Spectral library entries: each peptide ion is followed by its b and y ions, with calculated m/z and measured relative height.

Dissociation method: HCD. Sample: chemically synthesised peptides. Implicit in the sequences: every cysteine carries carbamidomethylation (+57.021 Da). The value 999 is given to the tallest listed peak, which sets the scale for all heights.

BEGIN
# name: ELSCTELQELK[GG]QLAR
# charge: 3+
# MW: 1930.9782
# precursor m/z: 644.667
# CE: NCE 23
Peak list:
175.119/70 "y1"
243.134/150 "b2"
246.156/80 "y2"
330.166/20 "b3"
359.240/70 "y3"
365.222/200 "y5^2+"
421.764/110 "y6^2+"
486.285/140 "y7^2+"
487.299/170 "y4"
490.197/10 "b4"
550.315/130 "y8^2+"
591.244/20 "b5"
606.857/270 "y9^2+"
671.378/290 "y10^2+"
720.287/20 "b6"
721.902/649 "y11^2+"
723.351/10 "b11^2+"
729.437/70 "y5"
787.380/10 "b12^2+"
801.917/300 "y12^2+"
842.521/30 "y6"
845.433/999 "y13^2+"
901.975/20 "y14^2+"
961.430/20 "b8"
971.563/50 "y7"
1090.472/20 "b9"
1099.622/20 "y8"
1203.556/20 "b10"
END

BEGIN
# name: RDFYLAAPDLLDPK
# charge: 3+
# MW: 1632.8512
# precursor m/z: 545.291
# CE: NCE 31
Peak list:
147.113/50 "y1"
244.166/999 "y2"
272.135/10 "b2"
291.637/20 "b4^2+"
348.179/90 "b5^2+"
359.193/60 "y3"
383.698/80 "b6^2+"
399.224/240 "y7^2+"
419.204/80 "b3"
434.742/30 "y8^2+"
472.277/50 "y4"
582.267/519 "b4"
585.361/100 "y5"
695.351/639 "b5"
700.388/100 "y6"
766.388/789 "b6"
797.440/709 "y7"
837.425/430 "b7"
868.477/100 "y8"
939.515/90 "y9"
1049.505/30 "b9"
END

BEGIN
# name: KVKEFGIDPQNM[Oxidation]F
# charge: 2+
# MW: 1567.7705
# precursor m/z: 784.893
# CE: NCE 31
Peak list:
228.171/70 "b2"
313.122/230 "y2"
356.266/80 "b3"
427.165/260 "y3"
485.308/50 "b4"
571.814/60 "b10^2+"
628.835/120 "b11^2+"
632.377/150 "b5"
652.276/779 "y5"
689.398/60 "b6"
702.353/220 "b12^2+"
802.482/340 "b7"
917.509/999 "b8"
1014.562/40 "b9"
1142.620/160 "b10"
1213.519/40 "y10"
1256.663/90 "b11"
1341.614/40 "y11"
END

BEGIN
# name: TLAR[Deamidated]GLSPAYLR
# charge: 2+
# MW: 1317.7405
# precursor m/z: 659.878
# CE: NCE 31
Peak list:
175.119/50 "y1"
215.139/430 "b2"
286.176/160 "b3"
288.203/40 "y2"
353.698/20 "y6^2+"
443.261/20 "b4"
451.266/20 "y3"
500.283/10 "b5"
517.293/10 "y9^2+"
522.303/20 "y4"
552.812/20 "y10^2+"
619.356/390 "y5"
706.388/470 "y6"
819.472/150 "y7"
876.494/999 "y8"
1033.579/100 "y9"
1104.616/110 "y10"
END

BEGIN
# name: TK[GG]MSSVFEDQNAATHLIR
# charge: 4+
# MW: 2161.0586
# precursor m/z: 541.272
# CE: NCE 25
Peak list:
175.119/60 "y1"
261.161/30 "y7^3+"
288.203/60 "y2"
320.200/10 "y5^2+"
325.152/10 "b5^2+"
341.861/20 "y9^3+"
344.193/60 "b2"
355.719/50 "y6^2+"
374.687/20 "b6^2+"
380.204/10 "y10^3+"
391.238/70 "y7^2+"
401.287/60 "y3"
423.218/20 "y11^3+"
448.259/140 "y8^2+"
472.241/450 "y12^3+"
475.233/40 "b3"
505.263/20 "y13^3+"
512.288/140 "y9^2+"
538.346/90 "y4"
563.285/20 "y15^3+"
569.802/899 "y10^2+"
634.323/979 "y11^2+"
639.394/140 "y5"
649.297/400 "b5"
707.857/999 "y12^2+"
710.431/170 "y6"
748.366/829 "b6"
757.392/20 "y13^2+"
781.468/100 "y7"
800.908/20 "y14^2+"
895.434/130 "b7"
1138.596/20 "y10"
END

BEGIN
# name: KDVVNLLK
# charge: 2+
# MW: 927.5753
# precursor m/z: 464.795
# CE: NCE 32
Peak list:
147.113/895 "y1"
244.129/209 "b2"
260.197/433 "y2"
278.658/30 "b5^2+"
343.198/164 "b3"
373.281/194 "y3"
442.266/89 "b4"
487.324/343 "y4"
556.309/283 "b5"
586.392/373 "y5"
669.393/433 "b6"
685.461/477 "y6"
782.477/104 "b7"
800.488/999 "y7"
END

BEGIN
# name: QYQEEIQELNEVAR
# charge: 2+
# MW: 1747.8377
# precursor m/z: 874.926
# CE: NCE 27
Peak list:
175.119/130 "y1"
246.156/270 "y2"
292.129/310 "b2"
345.224/190 "y3"
420.188/210 "b3"
474.267/150 "y4"
479.751/10 "y8^2+"
536.293/10 "y9^2+"
549.230/90 "b4"
588.310/400 "y5"
665.336/10 "y11^2+"
678.273/150 "b5"
701.394/400 "y6"
729.365/80 "y12^2+"
791.357/90 "b6"
810.897/30 "y13^2+"
830.437/539 "y7"
919.416/30 "b7"
958.495/999 "y8"
1048.458/30 "b8"
1071.579/539 "y9"
1161.542/20 "b9"
1200.622/350 "y10"
1329.664/350 "y11"
1457.723/240 "y12"
1620.786/10 "y13"
END